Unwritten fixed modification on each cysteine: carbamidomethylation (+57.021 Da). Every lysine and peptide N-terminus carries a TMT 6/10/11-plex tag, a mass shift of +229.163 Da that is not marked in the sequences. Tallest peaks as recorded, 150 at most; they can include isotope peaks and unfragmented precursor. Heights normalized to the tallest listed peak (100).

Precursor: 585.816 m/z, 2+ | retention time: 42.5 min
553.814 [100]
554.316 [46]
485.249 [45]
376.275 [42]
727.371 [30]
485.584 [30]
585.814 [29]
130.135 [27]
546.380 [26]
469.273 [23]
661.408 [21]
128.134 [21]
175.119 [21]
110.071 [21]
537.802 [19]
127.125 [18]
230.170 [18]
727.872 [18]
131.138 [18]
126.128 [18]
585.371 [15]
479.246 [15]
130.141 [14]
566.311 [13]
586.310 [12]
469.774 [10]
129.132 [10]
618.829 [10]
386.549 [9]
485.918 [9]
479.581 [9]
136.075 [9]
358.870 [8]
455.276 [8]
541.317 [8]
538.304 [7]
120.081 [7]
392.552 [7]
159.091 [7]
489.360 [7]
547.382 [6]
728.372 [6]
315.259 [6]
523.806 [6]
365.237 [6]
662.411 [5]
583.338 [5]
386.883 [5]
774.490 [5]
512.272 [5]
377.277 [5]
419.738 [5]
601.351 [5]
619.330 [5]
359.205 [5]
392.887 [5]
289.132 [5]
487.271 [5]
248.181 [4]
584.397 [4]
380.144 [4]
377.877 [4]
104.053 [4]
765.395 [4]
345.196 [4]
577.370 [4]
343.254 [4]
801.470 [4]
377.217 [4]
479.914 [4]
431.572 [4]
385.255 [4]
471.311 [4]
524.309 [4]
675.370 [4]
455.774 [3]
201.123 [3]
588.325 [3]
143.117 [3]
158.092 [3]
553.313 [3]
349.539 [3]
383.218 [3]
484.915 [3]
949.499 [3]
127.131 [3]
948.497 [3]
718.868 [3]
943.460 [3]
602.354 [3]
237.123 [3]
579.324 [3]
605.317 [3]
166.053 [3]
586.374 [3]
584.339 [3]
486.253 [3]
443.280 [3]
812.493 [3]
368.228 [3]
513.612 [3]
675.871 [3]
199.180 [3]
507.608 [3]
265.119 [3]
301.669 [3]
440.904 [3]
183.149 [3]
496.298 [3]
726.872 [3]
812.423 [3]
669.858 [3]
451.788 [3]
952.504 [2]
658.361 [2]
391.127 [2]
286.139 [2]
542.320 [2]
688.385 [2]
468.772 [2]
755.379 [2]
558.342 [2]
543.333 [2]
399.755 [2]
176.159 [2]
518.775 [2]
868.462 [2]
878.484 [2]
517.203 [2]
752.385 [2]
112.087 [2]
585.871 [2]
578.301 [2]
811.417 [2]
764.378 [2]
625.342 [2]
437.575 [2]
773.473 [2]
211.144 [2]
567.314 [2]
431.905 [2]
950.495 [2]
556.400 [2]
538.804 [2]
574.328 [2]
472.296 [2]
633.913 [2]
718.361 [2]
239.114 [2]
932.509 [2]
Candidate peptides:
- LM[Oxidation]DFIMR, probability 0.85
PTMs: oxidation on M2
Monoisotopic mass: 1169.6140 Da
Intensity explained: 38%
Organism: Oceanidesulfovibrio marinus
Observed mass: 1169.617 Da
Residues the ladder does not order: M2-D3, I5-M6
Ion assignments: 553.814 is precursor-CH4SO++ | 554.316 is precursor-CH4SO++ iso1 | 585.814 is precursor++ | 130.135 is tag reporter | 128.134 is tag reporter | 175.119 is y(1)+ | 127.125 is tag reporter | 230.170 is tag ion | 131.138 is tag reporter | 126.128 is tag reporter | 130.141 is tag reporter | 566.311 is y(4)+ | 586.310 is precursor++ iso1 | 129.132 is tag reporter | 541.317 is b(3)-CH4SO+ | 120.081 is imm F | 315.259 is a(1)+ | 289.132 is y(2)-NH3+ | 104.053 is imm M | 343.254 is b(1)+ | 801.470 is b(5)-CH4SO+ | 158.092 is y(1)-NH3+ | 127.131 is tag reporter | 605.317 is b(3)+ | 542.320 is b(3)-CH4SO+ iso1 | 688.385 is b(4)-CH4SO+ | 752.385 is b(4)+ | 112.087 is imm R-NH3 | 764.378 is y(6)-CH4SO+ | 567.314 is y(4)+ iso1 | 932.509 is b(6)-CH4SO+

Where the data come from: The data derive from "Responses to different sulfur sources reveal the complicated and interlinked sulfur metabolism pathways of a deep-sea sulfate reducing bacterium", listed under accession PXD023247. Material from Oceanidesulfovibrio marinus was analysed. The sample: run type: fraction series; strain: CS1; material: cells. enzyme=trypsin. Data were collected with HCD fragmentation on Q Exactive Plus.